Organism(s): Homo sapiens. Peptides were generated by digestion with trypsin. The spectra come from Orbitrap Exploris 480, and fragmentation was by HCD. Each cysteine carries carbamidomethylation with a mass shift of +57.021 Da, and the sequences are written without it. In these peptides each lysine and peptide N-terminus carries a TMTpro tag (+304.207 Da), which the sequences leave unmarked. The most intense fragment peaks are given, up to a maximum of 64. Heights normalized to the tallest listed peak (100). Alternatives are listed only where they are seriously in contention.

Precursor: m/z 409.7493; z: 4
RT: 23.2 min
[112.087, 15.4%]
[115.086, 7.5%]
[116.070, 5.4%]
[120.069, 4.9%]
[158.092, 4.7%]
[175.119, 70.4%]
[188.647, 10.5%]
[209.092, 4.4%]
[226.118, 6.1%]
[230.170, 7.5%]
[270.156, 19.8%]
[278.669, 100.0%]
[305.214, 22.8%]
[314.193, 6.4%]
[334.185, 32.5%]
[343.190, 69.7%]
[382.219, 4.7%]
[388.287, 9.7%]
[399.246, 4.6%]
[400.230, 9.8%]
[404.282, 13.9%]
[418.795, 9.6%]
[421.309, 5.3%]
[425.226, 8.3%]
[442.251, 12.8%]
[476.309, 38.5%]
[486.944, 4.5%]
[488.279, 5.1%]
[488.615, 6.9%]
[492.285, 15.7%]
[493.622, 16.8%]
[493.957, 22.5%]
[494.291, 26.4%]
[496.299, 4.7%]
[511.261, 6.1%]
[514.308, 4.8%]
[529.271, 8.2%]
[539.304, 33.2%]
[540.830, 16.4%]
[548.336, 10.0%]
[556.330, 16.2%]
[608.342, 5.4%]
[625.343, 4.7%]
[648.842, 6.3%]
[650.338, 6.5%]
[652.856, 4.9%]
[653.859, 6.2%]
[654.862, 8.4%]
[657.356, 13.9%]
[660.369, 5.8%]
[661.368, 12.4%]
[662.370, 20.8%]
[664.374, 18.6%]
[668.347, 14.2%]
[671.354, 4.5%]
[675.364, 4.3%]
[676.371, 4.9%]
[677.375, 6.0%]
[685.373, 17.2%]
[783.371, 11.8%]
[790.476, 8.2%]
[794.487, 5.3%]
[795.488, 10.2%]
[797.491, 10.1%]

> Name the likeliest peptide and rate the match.
VKDEPQRR [0.99]

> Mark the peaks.
112.087 immonium R-17, 158.092 y1-17, 175.119 y1, 226.118 PQ internal, 270.156 y4-17(2+), 278.669 y4(2+), 305.214 cleaved tag, 314.193 y2-17, 334.185 y5-18(2+), 343.190 y5(2+), 382.219 PQR internal, 404.282 b1, 418.795 b2(2+), 442.251 y3-17, 476.309 b3(2+), 511.261 EPQR internal, 539.304 y4-17, 540.830 b4(2+), 548.336 KD internal, 556.330 y4, 608.342 y7-17(2+), 668.347 y5-17, 677.375 KDE internal, 685.373 y5, 783.371 y6-17

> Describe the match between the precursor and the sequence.
By calculation the m/z is 409.7501, which means an error of -2.0 ppm.

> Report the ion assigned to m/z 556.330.
m/z 556.330 is identified as y4, representing the last 4 residues (PQRR), charge 1+.

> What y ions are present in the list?
y1, y4 and y5.